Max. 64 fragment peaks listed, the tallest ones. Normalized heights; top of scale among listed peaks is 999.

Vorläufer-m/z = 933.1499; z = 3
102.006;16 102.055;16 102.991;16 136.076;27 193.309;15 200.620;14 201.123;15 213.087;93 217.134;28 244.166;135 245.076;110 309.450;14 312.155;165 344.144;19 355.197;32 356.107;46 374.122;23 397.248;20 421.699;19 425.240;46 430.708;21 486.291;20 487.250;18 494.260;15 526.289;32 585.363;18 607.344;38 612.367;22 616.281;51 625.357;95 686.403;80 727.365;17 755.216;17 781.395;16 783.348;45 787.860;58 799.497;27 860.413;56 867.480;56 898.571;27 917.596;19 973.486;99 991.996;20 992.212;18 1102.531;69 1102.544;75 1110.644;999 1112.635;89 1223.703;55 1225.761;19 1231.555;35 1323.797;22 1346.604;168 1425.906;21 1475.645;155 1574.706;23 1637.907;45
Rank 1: IMRPQSM[+15.9949]IEEDEVLPDVITVIEPK - 0.50; alternatively IM[+15.9949]RPQSMIEEDEVLPDVITVIEPK - 0.45
The doubt is over which residue is modified.
Peaks accounted for under the best match:
102.055	imm E
201.123	b3++
213.087	internal PD
217.134	a2
244.166	y2
245.076	internal ED
312.155	internal PDV
344.144	internal DEV
355.197	y3-H2O
356.107	internal EED-H2O
374.122	internal EED
421.699	b7-H2O++
425.240	internal VLPD
430.708	b7++
486.291	y4
487.250	b8++
526.289	internal PDVIT
585.363	y5
612.367	y11++
625.357	internal PDVITV
686.403	y6
787.860	b13++
799.497	y7
860.413	b7
898.571	y8
973.486	b8
1102.544	b9
1110.644	y10
1223.703	y11
1346.604	b11
1475.645	b12
1574.706	b13

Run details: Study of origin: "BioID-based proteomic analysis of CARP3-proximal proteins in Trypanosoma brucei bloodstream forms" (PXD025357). Sample source (organism): Trypanosoma brucei. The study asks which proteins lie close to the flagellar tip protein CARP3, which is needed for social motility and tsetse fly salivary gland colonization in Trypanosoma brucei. The sample: material: cells; time: bloodstream form. The digestion used trypsin. Acquisition instrument: Q Exactive. Processing: isotope clusters collapsed and converted to charge 1; other peaks left as measured.